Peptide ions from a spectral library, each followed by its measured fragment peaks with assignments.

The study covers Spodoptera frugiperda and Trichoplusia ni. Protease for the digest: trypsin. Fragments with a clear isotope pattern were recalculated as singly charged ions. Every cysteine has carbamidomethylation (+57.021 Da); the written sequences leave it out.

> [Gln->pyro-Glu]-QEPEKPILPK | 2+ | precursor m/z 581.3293
(129.102,10000) [y1-18]
(1162.663,8931)
(244.166,8159) [y2]
(171.149,6372)
(147.113,4294) [y1]
(678.419,2776) [internal-PEKPIL]
(175.119,2627)
(921.578,2598) [y8]
(110.072,2390)
(226.155,2162) [y2-18]
(199.144,2010)
(130.086,2000) [y1-17]
(227.103,1975)
(355.198,1920) [internal-PEK]
(901.499,1838)
(324.228,1614) [internal-PIL]
(567.387,1572) [y5]
(136.076,1476)
(173.129,1438)
(240.134,1429)
(565.319,1405)
(211.144,1364)
(965.497,1338)
(120.081,1145)
(452.323,1127) [y4-18]
(199.108,1078)
(226.119,966)
(258.145,938)
(765.381,907)
(357.250,861) [y3]
(695.483,855) [y6]
(286.176,773)
(275.171,697)
(201.123,656)
(213.087,626) [a2]
(200.138,616)
(477.249,616)
(115.087,614)
(382.217,613)
(618.348,605)
(268.166,596)
(183.149,578)
(407.302,576)
(701.389,575)
(489.305,555)
(291.166,553)
(918.493,548) [b8]
(199.181,538)
(195.075,533)
(159.092,517)
(155.118,494)
(708.354,485)
(537.338,480)
(522.305,475)
(824.526,474) [y7]
(560.237,472)
(728.392,472)
(241.082,471) [b2]
(337.187,469) [internal-PEK-18]
(183.055,468)
(890.498,458) [a8]
(129.066,439)
(805.407,438) [b7]
(380.189,437)
Match probability: 99%

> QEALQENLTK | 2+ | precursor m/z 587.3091
(248.160,10000) [y2]
(147.113,8979) [y1]
(715.363,8643) [y6-17]
(129.102,8354) [y1-18]
(732.388,7393) [y6]
(258.109,7324) [b2]
(212.103,6738)
(604.330,6724) [y5]
(240.098,6582) [b2-18]
(230.114,6230) [a2]
(1155.601,6206)
(241.081,6133) [b2-17]
(136.076,6079)
(130.086,5908) [y1-17]
(916.542,5186)
(795.362,5103) [b7-18]
(475.288,5010) [y4]
(312.118,4768) [b3-17]
(110.072,4722)
(195.076,4600)
(311.136,4558) [b3-18]
(157.133,4294) [internal-AL-28]
(424.217,4211) [b4-18]
(213.087,4133)
(552.279,4077) [b5-18]
(175.119,4009)
(329.148,3896) [b3]
(681.338,3435)
(199.180,3420)
(355.124,3198)
(714.377,3193) [y6-18]
(129.066,3115)
(361.244,2983) [y3]
(796.389,2795)
(845.500,2686)
(908.478,2598)
(230.149,2488) [y2-18]
(765.387,2430)
(242.150,2405) [internal-LQ]
(372.151,2335) [internal-QEN]
(217.082,2318)
(185.128,2036) [internal-AL]
(244.093,1998) [internal-EN]
(245.076,1901)
(167.081,1896)
(397.216,1849)
(284.124,1685)
(697.358,1622)
(247.107,1588)
(440.221,1588)
(227.175,1434)
(621.310,1416)
(228.134,1364) [internal-NL]
(485.235,1320) [internal-LQEN]
(468.219,1318)
(708.362,1203)
(313.187,1194) [internal-ALQ]
(402.235,1174)
(171.149,1171)
(200.139,1125) [internal-NL-28]
(880.455,1106)
(120.081,1100)
(226.082,1047) [internal-EN-18]
(199.071,1036)
Match probability: 99%

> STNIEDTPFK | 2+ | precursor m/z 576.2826
(391.233,10000) [y3]
(736.349,5693) [y6]
(116.071,5005)
(492.281,4473) [y4]
(161.092,4285) [a2]
(143.081,3953)
(200.139,3884) [internal-NI-28]
(189.087,3093) [b2]
(171.076,2751) [b2-18]
(849.433,2656) [y7]
(963.476,2620) [y8]
(607.308,2488) [y5]
(147.113,2294) [y1]
(718.338,2118) [y6-18]
(294.180,1973) [y2]
(303.129,1675) [b3]
(217.133,1654) [internal-PF-28]
(245.128,1641) [internal-PF]
(285.119,1482) [b3-18]
(946.450,1329) [y8-17]
(129.102,1306) [y1-18]
(130.086,941) [y1-17]
(228.134,912) [internal-NI]
(216.097,893) [internal-TN]
(859.416,790)
(183.112,746)
(474.271,702) [y4-18]
(373.223,699) [y3-18]
(929.424,627)
(120.081,579) [imm F]
(448.255,564)
(589.298,479) [y5-18]
(284.160,478)
(155.118,449)
(263.138,440)
(226.082,428)
(328.114,393) [internal-EDT-18]
(198.087,390) [internal-TN-18]
(346.124,380) [internal-EDT]
(388.219,374) [a4]
(201.123,370)
(275.135,315) [a3]
(346.175,313) [internal-TPF]
(573.248,310)
(276.170,303) [y2-18]
(831.422,287) [y7-18]
(199.107,278) [internal-TP]
(371.191,275)
(928.433,268)
(1075.495,260)
(746.333,256)
(141.102,252)
(312.152,250)
(215.138,249) [internal-IE-28]
(217.081,247) [internal-DT]
(357.176,245) [internal-NIE]
(700.329,242)
(294.145,225)
(115.087,224)
(245.076,222) [internal-ED]
(416.214,211) [b4]
(243.133,208) [internal-IE]
(171.112,205) [internal-TP-28]
(187.144,199)
Match probability: 99%

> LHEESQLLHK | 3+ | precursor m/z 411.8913
(110.072,10000) [imm H]
(251.150,8970) [b2]
(284.172,3921) [y2]
(266.161,2720) [y2-18]
(129.102,2330) [y1-18]
(380.193,2322) [b3]
(234.124,2247)
(166.061,2185)
(397.256,2063) [y3]
(147.113,1808) [y1]
(267.110,1724) [internal-HE]
(223.155,1691) [a2]
(621.373,1674) [y5-17]
(156.077,1598)
(510.339,1572) [y4]
(130.086,1451) [y1-17]
(240.146,1355)
(509.236,1324) [b4]
(364.234,1000) [internal-LLH]
(672.382,947)
(175.119,886)
(578.255,834) [b5-18]
(178.134,755)
(613.294,753)
(947.485,731)
(181.097,719)
(378.141,710) [internal-HEE-18]
(152.071,677)
(396.151,670) [internal-HEE]
(596.267,663) [b5]
(724.328,627) [b6]
(231.098,563)
(136.076,537)
(550.261,529)
(143.118,514)
(197.128,514)
(244.166,512)
(269.161,485)
(239.114,470) [internal-HE-28]
(129.066,467)
(483.183,450) [internal-HEES]
(837.410,446) [b7]
(216.098,443) [internal-SQ]
(424.146,435)
(138.066,431)
(542.233,431)
(611.240,427)
(595.291,426)
(465.173,417)
(447.270,376)
(249.098,372) [internal-HE-18]
(500.208,368)
(120.081,368)
(1103.548,368) [y9-17]
(891.494,366)
(214.130,363)
(379.245,362) [y3-18]
(1120.567,361) [y9]
(241.082,350)
(290.146,343)
(248.151,338)
(737.393,338)
(706.316,337) [b6-18]
(725.348,334)
Match probability: 99%

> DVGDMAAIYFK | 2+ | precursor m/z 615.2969
(187.108,10000) [a2]
(457.245,1630) [y3]
(215.103,1473) [b2]
(294.181,1206) [y2]
(446.170,1102)
(147.113,973) [y1]
(1015.490,831) [y9]
(142.086,774)
(127.087,715)
(129.102,649) [y1-18]
(712.402,527) [y6]
(169.097,518)
(136.076,506) [imm Y]
(570.329,495) [y4]
(120.081,488) [imm F]
(274.122,446) [internal-MAA]
(283.144,425) [internal-YF-28]
(641.365,420) [y5]
(559.253,380)
(130.086,367) [y1-17]
(256.166,359) [internal-AAI]
(843.446,324) [y7]
(375.133,312) [internal-GDMA]
(272.124,311) [b3]
(389.149,273) [internal-DMAA]
(304.096,253) [internal-GDM]
(370.172,229)
(348.192,225) [y6-17^2+]
(318.112,211) [internal-DMA]
(159.092,201)
(387.152,198) [b4]
(277.153,198) [y2-17]
(170.081,187)
(428.161,174)
(203.085,173) [internal-MA]
(175.119,166)
(359.211,159)
(276.171,158) [y2-18]
(311.139,157) [internal-YF]
(387.206,157) [internal-MAAI]
(609.233,153)
(185.129,149) [internal-AI]
(418.176,141)
(253.114,132)
(243.134,131)
(722.318,126)
(110.071,119)
(443.196,118)
(401.149,117)
(225.123,117)
(315.130,115)
(402.243,114)
(157.133,112) [internal-AI-28]
(958.474,111) [y8]
(514.234,109)
(531.261,105)
(247.075,102) [internal-DM]
Match probability: 99%

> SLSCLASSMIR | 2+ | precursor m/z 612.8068
(173.128,10000) [a2]
(664.344,7534) [y6]
(1024.490,5596) [y9]
(777.428,4734) [y7]
(201.123,3884) [b2]
(593.307,3716) [y5]
(937.458,2441) [y8]
(175.119,2419) [y1]
(248.070,2191) [internal-SC]
(270.145,1428) [b3-18]
(506.275,967) [y4]
(133.043,806) [imm C(cam)]
(246.127,803) [internal-CL-28]
(361.154,729) [internal-LSC]
(120.081,706)
(288.155,596) [b3]
(271.176,558) [y2-17]
(213.033,547)
(129.102,541)
(110.072,534)
(339.166,503)
(220.075,498) [internal-SC-28]
(1006.476,472) [y9-18]
(288.203,457) [y2]
(430.175,453) [b4-18]
(136.076,432)
(343.143,400) [internal-LSC-18]
(274.122,389) [internal-CL]
(139.050,335)
(419.243,332) [y3]
(252.134,324)
(287.172,277)
(158.092,274) [y1-17]
(646.333,274) [y6-18]
(147.113,255)
(128.107,247)
(183.113,212) [b2-18]
(647.324,212) [y6-17]
(230.060,208) [internal-SC-18]
(345.159,204) [internal-CLA]
(183.055,204)
(131.081,200)
(909.518,186)
(432.192,185) [internal-SCLA]
(155.118,175)
(402.224,171)
(269.186,159)
(760.408,159) [y7-17]
(130.086,155)
(305.182,153)
(621.333,153)
(576.281,151) [y5-17]
(371.138,148)
(933.480,145)
(357.177,143)
(472.222,140)
(377.150,138) [internal-ASSM]
(185.129,138) [internal-LA]
(490.234,136)
(452.251,132)
(412.164,129)
(759.420,127) [y7-18]
(241.191,126)
(575.299,123) [y5-18]
Match probability: 99%